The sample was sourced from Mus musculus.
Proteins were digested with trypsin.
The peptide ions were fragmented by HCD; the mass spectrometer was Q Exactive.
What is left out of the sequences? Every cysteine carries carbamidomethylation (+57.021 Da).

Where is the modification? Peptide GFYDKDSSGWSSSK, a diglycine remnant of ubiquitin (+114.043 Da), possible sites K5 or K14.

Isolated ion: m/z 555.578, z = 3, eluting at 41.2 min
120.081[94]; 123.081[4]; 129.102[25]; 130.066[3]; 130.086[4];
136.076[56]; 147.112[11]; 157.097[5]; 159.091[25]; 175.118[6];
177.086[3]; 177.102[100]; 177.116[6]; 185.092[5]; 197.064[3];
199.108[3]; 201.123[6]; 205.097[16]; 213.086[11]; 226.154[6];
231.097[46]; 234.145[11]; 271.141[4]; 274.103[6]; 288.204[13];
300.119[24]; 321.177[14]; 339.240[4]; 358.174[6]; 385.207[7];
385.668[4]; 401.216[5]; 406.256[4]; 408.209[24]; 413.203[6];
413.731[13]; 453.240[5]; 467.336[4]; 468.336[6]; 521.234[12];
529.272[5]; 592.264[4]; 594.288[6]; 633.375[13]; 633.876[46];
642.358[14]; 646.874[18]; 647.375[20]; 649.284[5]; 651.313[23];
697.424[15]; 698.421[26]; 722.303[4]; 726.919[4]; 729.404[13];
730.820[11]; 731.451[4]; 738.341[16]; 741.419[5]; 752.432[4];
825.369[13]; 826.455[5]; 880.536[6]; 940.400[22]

Modified at K5: GFYDK(+114.04)DSSGWSSSK. y(4) at 408.209, y(6) at 651.313 and y(9) at 940.400 can be matched with the modification on K5, but not with it on K14.

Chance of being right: 0.99
Ion assignments: imm(F) 120.081, y(1)-18 129.102, y(1)-17 130.086, imm(Y) 136.076, y(1) 147.112, imm(W) 159.091, a(2) 177.102, b(2) 205.097, y(2) 234.145, y(3) 321.177, internal DK(+114.04) 358.174, y(4) 408.209, internal YDK(+114.04) 521.234, y(5) 594.288, y(11)^2+ 649.284, y(6) 651.313, y(12)-17^2+ 722.303, y(12)^2+ 730.820, y(7) 738.341, y(8) 825.369, y(9) 940.400